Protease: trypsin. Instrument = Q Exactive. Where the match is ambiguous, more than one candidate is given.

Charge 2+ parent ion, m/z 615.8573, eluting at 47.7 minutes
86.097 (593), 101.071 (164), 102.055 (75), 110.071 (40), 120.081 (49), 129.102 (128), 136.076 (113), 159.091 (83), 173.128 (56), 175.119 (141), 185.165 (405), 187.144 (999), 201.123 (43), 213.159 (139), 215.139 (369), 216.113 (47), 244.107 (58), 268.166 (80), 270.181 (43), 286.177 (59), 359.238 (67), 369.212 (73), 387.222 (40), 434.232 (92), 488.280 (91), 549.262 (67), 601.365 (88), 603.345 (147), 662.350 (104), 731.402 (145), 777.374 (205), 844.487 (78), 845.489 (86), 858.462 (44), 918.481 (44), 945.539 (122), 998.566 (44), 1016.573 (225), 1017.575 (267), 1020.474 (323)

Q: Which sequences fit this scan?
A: {"TIATIQSVLER": "99%"}

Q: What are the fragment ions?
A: 86.097: imm(L/I); 101.071: imm(Q); 102.055: imm(E); 175.119: y1; 187.144: a2; 215.139: b2; 268.166: b3-18; 286.177: b3; 369.212: b4-18; 387.222: b4; 603.345: y5; 731.402: y6; 844.487: y7; 945.539: y8; 998.566: y9-18; 1016.573: y9; 1017.575: y9 isotope
Likely also present: LVGWDLDTTGR, charge 2, m/z 616.82; its peaks: 213.159: b2; 270.181: b3; 434.232: y4; 549.262: y5; 662.350: y6; 777.374: y7; 1020.474: y9